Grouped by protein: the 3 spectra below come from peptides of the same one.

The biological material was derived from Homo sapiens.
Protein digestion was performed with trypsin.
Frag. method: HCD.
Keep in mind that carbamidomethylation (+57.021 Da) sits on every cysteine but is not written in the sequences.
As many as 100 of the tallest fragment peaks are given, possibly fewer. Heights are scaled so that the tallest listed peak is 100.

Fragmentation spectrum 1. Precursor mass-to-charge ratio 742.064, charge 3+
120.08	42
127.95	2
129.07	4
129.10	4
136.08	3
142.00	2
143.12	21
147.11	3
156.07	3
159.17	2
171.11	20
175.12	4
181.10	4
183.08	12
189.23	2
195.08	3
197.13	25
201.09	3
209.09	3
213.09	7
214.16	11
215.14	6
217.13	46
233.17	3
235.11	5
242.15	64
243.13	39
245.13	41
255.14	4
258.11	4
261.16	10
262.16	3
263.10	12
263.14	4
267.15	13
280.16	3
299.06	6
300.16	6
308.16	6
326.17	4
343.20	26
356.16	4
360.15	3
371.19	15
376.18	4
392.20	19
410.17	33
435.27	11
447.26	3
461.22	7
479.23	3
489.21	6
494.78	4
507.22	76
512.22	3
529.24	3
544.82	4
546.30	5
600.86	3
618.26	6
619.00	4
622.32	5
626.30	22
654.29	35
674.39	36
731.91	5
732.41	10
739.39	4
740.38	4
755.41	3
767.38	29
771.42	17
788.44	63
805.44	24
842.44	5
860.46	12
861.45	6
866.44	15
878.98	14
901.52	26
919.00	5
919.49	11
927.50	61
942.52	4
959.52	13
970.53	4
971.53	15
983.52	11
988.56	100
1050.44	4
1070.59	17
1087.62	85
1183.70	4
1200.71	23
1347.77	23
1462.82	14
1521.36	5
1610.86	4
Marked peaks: {"147.11": "y1", "261.16": "y2", "674.39": "y6", "788.44": "y7", "901.52": "y8", "988.56": "y9", "494.78": "y9²⁺", "1087.62": "y10", "1200.71": "y11", "600.86": "y11²⁺", "1347.77": "y12", "1462.82": "y13", "731.91": "y13²⁺", "805.44": "y14²⁺", "878.98": "y15²⁺", "927.50": "y16²⁺", "129.07": "b2", "242.15": "b3", "371.19": "b4", "129.10": "y1-H2O", "771.42": "y7-NH3", "970.53": "y9-H2O", "971.53": "y9-NH3", "1070.59": "y10-NH3", "919.00": "y16-NH3²⁺", "983.52": "y17-NH3²⁺", "214.16": "a3", "343.20": "a4", "143.12": "GL-CO internal", "171.11": "GL internal", "215.14": "LE-CO internal", "217.13": "PF-CO internal", "235.11": "FD-CO internal", "243.13": "LE internal", "245.13": "PF internal", "263.10": "FD internal", "300.16": "GLE internal", "392.20": "PFF internal", "410.17": "FFD internal", "507.22": "PFFD internal", "654.29": "PFFDF internal", "767.38": "PFFDFI internal", "120.08": "imm F"}
Peptide: AGLEPFFDFIVSINGSRLNK
Confidence: 99%
Other possibilities: none found

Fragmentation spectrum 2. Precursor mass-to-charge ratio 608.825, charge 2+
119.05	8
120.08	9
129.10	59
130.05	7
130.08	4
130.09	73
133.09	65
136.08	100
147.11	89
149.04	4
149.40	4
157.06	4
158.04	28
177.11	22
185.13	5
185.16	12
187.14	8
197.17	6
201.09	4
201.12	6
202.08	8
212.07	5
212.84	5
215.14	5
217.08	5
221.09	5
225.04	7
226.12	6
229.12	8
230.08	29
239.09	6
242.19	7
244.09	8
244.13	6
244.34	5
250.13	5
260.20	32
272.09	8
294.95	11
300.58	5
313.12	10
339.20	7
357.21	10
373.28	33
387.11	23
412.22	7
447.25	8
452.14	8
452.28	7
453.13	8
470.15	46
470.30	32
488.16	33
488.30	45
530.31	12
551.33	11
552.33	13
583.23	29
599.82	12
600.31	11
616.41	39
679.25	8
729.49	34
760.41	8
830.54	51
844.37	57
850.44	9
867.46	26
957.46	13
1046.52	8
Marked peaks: {"147.11": "y1", "260.20": "y2", "373.28": "y3", "488.30": "y4", "616.41": "y5", "729.49": "y6", "830.54": "y7", "530.31": "y9²⁺", "158.04": "b1", "272.09": "b2", "387.11": "b3", "488.16": "b4", "844.37": "b7", "957.46": "b8", "129.10": "y1-H2O", "130.09": "y1-NH3", "242.19": "y2-H2O", "470.30": "y4-H2O", "470.15": "b4-H2O", "583.23": "b5-H2O", "130.05": "a1", "244.09": "a2", "599.82": "parent-H2O²⁺", "600.31": "parent-NH3²⁺", "187.14": "TL-CO internal", "201.12": "DL-CO internal", "202.08": "ND-CO internal", "215.14": "TL internal", "217.08": "DT internal", "229.12": "DL internal", "230.08": "ND internal", "244.13": "KD internal", "357.21": "LKD internal"}
Peptide: [Acetyl]-DNDTLKDLLK
Confidence: 99%
Other possibilities: none found

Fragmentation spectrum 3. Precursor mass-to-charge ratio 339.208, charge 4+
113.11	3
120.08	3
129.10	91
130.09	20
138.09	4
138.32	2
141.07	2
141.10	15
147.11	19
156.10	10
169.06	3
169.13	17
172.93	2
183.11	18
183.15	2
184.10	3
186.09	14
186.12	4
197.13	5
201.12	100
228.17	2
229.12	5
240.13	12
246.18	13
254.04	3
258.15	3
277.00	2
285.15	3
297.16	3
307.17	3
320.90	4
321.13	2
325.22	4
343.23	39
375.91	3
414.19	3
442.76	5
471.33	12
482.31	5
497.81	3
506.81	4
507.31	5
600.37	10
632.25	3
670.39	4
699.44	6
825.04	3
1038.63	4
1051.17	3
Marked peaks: {"147.11": "y1", "246.18": "y2", "343.23": "y3", "471.33": "y4", "600.37": "y5", "699.44": "y6", "442.76": "y8²⁺", "506.81": "y9²⁺", "375.91": "y10³⁺", "229.12": "b2", "129.10": "y1-H2O", "130.09": "y1-NH3", "228.17": "y2-H2O", "325.22": "y3-H2O", "497.81": "y9-H2O²⁺", "201.12": "a2", "169.13": "PV-CO internal", "186.09": "AN internal", "197.13": "PV internal", "240.13": "EK-H2O internal", "258.15": "EK internal", "285.15": "ANV internal"}
Peptide: DLLKANVEKPVK
Confidence: 99%
Other possibilities: none found

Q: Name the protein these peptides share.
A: Golgi reassembly-stacking protein 2 (GORASP2, Q9H8Y8).

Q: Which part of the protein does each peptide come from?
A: AGLEPFFDFIVSINGSRLNK (31-50), DNDTLKDLLK (51-60), DLLKANVEKPVK (57-68).

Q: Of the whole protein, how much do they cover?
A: In residues: 38 of 452, or 8%.